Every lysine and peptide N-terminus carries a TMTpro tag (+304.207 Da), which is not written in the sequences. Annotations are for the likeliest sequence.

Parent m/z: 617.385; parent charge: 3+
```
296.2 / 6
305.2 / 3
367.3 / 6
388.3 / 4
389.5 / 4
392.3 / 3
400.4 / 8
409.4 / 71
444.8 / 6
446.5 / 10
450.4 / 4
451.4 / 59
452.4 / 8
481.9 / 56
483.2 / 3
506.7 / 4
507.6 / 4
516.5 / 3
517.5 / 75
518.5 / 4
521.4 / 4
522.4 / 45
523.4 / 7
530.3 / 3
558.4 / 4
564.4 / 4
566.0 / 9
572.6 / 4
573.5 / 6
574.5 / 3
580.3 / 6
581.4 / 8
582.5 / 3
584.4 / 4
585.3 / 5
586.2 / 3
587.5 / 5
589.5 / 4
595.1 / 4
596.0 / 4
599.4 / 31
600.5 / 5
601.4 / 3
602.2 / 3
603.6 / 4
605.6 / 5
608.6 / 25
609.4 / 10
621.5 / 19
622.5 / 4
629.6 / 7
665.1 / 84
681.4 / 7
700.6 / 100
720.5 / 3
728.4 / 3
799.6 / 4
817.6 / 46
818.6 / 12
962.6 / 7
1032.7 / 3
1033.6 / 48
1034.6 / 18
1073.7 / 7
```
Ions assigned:
y5++ 409.4
y6++ 444.8
b6++ 446.5
y1+ 451.4
y1+ iso1 452.4
b7++ 481.9
b8++ 517.5
y2+ 522.4
y2+ iso1 523.4
b9++ 566.0
y3+ 621.5
y3+ iso1 622.5
b11++ 665.1
b4+ 681.4
b12++ 700.6
y4+ 720.5
y5-H2O+ 799.6
y5+ 817.6
y5+ iso1 818.6
b7+ 962.6
b8+ 1033.6
b8+ iso1 1034.6
Plausible peptides:
#1 YAAAPLAAPVVAK | confident
PTMs: only the fixed ones | Backbone bonds with an ion: 8 of 12 | Residues whose order the peaks leave open: Y1-A4, P5-L6

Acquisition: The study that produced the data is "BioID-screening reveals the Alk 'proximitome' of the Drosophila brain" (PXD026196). Taxon: Drosophila melanogaster. Streptavidin pull-down of biotinylated proteins from larval brains, on-bead LysC/trypsin digestion, TMTpro labelling, high-pH reversed-phase fractionation; nanoLC C18 on Orbitrap Fusion Lumos, data-dependent SPS-MS3 reporter quantitation. Conditions of this sample: material: larval brain; extract: streptavidin pull-down of biotinylated proteins. The proteins underwent trypsin digestion. MS2 spectra: CID, acquired on Orbitrap Fusion Lumos. The fragment scans are low resolution (about ±0.5 m/z).